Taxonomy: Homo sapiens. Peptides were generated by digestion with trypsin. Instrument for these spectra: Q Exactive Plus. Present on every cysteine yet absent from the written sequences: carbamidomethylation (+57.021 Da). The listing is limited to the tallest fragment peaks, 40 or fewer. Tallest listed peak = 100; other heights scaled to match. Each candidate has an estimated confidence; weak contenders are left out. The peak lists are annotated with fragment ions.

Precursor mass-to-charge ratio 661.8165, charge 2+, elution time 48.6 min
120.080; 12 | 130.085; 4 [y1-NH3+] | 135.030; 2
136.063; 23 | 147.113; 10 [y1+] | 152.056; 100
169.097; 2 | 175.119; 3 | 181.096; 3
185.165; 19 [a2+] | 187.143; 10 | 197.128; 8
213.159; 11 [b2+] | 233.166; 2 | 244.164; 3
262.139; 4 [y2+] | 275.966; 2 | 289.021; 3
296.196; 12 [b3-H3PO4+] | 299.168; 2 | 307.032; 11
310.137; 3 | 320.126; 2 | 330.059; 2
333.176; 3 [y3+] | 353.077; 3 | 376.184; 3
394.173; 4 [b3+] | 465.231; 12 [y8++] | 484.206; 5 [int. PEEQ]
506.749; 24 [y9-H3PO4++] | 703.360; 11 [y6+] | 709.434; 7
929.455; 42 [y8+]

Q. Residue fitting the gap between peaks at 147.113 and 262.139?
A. It works out to 115.026, which fits aspartate (D) (residue mass 115.027).

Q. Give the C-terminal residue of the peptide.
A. Lysine, symbol K.

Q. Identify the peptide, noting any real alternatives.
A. VLT[Phospho]PEEQLADK
Confidence in the match: secure, 99%

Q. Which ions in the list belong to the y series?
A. y1, y2, y3, y6 and y8.